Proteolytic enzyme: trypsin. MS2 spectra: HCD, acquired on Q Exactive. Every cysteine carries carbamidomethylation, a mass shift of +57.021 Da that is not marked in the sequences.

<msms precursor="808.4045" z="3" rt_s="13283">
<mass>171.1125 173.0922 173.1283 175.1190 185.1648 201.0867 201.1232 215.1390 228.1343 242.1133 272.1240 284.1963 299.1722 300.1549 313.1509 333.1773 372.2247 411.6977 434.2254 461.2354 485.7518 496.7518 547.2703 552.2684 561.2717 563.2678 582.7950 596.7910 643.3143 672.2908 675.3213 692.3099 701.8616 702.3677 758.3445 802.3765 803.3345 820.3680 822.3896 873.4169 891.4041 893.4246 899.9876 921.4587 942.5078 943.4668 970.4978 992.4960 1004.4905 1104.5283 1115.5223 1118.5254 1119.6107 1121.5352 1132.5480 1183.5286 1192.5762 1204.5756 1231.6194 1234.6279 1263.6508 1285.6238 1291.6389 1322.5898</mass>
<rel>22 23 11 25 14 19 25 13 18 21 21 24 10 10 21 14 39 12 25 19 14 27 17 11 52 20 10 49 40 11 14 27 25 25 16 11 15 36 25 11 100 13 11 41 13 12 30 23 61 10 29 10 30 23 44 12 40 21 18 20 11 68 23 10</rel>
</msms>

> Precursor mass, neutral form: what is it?
2422.192 Da, calculated as (m/z − 1.00728) × 3.

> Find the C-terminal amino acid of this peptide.
The residue is lysine (K).

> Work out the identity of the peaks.
171.1125: VA internal, 173.0922: AE-CO internal, 201.0867: AE internal, 228.1343: VQ internal, 272.1240: AEA internal, 299.1722: AVQ internal, 300.1549: VAE internal, 333.1773: y3, 411.6977: b6^2, 434.2254: y4, 461.2354: b7^2, 496.7518: b8^2, 552.2684: b9-H2O^2, 561.2717: b9^2, 563.2678: y5, 596.7910: b10^2, 643.3143: y12-NH3^2, 675.3213: b5, 692.3099: y6, 803.3345: y7-NH3, 820.3680: y7, 822.3896: b6, 891.4041: y8, 921.4587: b7, 992.4960: b8, 1004.4905: y9, 1115.5223: y10-NH3, 1121.5352: b9, 1132.5480: y10, 1192.5762: b10, 1231.6194: y11, 1263.6508: a11, 1285.6238: y12-NH3, 1291.6389: b11

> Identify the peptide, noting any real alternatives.
QNRFEFVAEAVQLAQEETGEK
Est. probability: 98%
Lower-ranked matches: -

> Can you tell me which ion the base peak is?
You are looking at y8 at m/z 891.4041, which corresponds to the last 8 residues (AQEETGEK), charge 1+.

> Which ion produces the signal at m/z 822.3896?
You are looking at b6 at m/z 822.3896, which corresponds to the first 6 residues (QNRFEF), charge 1+.